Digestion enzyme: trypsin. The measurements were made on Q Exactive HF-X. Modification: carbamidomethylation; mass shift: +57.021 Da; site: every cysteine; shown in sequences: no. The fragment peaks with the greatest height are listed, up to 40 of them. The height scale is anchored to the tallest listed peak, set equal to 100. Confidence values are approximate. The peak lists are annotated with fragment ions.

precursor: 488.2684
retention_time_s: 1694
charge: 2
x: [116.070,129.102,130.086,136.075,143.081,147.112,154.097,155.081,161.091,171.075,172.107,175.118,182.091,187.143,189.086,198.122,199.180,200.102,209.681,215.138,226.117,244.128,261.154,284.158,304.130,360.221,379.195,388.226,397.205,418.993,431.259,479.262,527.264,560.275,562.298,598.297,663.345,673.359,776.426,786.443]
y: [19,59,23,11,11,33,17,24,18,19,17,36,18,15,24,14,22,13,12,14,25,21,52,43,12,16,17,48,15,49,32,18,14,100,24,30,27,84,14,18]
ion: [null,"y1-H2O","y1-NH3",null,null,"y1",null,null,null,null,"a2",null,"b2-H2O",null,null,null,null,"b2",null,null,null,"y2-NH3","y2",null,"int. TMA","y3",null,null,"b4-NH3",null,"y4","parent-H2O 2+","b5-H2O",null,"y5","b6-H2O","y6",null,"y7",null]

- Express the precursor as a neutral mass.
  First m/z − 1.00728, then × 2: 974.522 Da.

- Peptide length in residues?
  9 residues long.

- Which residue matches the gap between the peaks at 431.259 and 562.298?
  The observed gap, 131.039, agrees with the residue mass of methionine (M), 131.040.

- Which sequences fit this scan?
  - QALTMAVNK (high)

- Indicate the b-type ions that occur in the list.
  b2.